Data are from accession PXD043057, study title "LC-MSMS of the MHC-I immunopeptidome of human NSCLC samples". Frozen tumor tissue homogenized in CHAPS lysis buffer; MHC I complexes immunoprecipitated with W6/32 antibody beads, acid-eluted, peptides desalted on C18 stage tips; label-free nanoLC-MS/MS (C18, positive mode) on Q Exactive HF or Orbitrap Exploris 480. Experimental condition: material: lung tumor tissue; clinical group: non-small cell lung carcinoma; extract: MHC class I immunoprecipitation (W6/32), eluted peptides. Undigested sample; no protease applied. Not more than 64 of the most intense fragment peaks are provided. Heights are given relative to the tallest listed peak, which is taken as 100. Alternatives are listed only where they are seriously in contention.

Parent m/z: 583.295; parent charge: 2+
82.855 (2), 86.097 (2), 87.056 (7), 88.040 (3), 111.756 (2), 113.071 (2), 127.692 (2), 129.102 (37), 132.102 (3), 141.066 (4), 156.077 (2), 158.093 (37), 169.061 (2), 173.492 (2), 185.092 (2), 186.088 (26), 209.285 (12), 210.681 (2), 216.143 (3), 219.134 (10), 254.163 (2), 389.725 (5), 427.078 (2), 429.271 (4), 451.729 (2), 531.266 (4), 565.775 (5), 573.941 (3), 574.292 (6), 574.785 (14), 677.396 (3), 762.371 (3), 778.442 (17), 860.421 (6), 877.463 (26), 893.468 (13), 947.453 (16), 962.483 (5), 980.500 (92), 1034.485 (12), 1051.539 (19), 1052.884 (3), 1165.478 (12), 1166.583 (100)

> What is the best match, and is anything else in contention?
NASDTRSKSSL
Match confidence: 0.99
Not ruled out: -

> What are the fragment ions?
132.102 y1, 219.134 y2, 677.396 y6, 778.442 y7, 389.725 y7^2, 893.468 y8, 980.500 y9, 1051.539 y10, 186.088 b2, 860.421 b8, 947.453 b9, 1034.485 b10, 962.483 y9-18, 169.061 b2-17, 87.056 a1, 158.093 a2, 574.292 precursor-18^2, 574.785 precursor-17^2, 86.097 Imm-L/I, 88.040 Imm-D

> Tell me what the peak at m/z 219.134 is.
The peak at m/z 219.134 is assigned to y2, which represents the last 2 residues (SL), charge 1+.

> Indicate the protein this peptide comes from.
Replication factor C subunit 1 (RFC1, P35251), residues 676 to 686.

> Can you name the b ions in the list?
b2, b8, b9 and b10.